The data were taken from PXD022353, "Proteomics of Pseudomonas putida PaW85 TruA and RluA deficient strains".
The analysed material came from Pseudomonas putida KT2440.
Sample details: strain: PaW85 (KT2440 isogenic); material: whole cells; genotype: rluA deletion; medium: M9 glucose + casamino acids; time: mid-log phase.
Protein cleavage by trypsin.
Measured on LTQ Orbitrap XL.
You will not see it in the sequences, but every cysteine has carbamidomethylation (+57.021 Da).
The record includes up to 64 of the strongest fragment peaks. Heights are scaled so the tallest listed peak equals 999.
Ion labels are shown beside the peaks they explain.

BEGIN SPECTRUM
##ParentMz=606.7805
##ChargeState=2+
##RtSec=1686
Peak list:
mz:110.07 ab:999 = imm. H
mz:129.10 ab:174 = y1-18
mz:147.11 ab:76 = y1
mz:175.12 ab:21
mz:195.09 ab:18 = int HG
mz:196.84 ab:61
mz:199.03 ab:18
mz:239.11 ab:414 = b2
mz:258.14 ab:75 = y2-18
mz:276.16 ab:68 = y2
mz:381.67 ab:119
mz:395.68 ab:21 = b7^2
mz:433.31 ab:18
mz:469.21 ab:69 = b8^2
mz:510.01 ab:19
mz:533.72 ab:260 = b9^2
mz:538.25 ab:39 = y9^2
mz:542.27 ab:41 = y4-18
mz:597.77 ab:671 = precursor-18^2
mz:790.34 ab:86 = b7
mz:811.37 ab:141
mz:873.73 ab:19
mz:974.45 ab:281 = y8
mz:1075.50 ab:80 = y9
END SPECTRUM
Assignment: HTYHGGHFEK (0.99)
Mods: none; Chemical formula: C55H73N17O15; Backbone bonds with an ion: 5 of 9; Protein's organism: Pseudomonas putida; Residues whose order the peaks leave open: Y3-H7